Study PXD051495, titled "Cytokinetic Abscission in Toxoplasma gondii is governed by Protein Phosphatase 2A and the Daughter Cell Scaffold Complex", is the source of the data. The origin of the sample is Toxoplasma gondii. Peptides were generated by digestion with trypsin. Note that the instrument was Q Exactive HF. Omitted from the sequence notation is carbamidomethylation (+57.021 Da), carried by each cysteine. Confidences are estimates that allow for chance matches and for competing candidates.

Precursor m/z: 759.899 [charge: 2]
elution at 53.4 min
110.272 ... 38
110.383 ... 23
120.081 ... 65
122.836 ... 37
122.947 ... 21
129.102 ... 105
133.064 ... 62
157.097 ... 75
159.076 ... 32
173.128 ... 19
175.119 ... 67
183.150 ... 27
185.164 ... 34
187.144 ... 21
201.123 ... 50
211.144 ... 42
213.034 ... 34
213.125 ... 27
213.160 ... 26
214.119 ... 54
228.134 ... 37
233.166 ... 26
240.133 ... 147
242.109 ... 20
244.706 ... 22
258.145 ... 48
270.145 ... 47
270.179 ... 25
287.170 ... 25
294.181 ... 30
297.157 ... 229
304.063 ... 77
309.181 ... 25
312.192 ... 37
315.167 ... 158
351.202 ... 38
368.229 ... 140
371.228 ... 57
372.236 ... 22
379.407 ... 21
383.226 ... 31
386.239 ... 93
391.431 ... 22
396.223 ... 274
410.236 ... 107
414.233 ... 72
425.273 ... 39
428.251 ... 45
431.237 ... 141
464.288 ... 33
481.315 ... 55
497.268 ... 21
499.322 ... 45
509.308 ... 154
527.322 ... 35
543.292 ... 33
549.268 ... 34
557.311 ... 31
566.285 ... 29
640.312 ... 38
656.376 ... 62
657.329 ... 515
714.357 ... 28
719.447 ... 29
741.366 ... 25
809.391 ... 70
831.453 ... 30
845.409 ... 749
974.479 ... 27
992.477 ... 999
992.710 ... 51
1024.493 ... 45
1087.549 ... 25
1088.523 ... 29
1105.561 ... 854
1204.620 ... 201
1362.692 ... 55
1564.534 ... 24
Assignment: GVGTVLFSTPEGAQR (prob. 0.99)
Formula: C66H107N19O22
Backbone bonds with an ion: 9 of 14
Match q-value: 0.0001
Protein's organism: Toxoplasma gondii
Precursor neutral mass: 1517.783 Da
Order taken from the database: G1-V2, S8-T9, P10-E11, G12-Q14
Assignments:
175.119,y1
431.237,y4
657.329,y6
845.409,y8
992.477,y9
1105.561,y10
1204.620,y11
1362.692,y13
157.097,b2
214.119,b3
315.167,b4
414.233,b5
527.322,b6
640.312,y6-NH3
974.479,y9-H2O
1087.549,y10-H2O
1088.523,y10-NH3
297.157,b4-H2O
396.223,b5-H2O
509.308,b6-H2O
656.376,b7-H2O
129.102,a2
287.170,a4
386.239,a5
499.322,a6
159.076,int(GT)
173.128,int(TV-CO)
185.164,int(VL-CO)
201.123,int(TV)
213.160,int(VL)
240.133,int(VGT-H2O)
258.145,int(VGT)
371.228,int(GTVL)
120.081,immonium F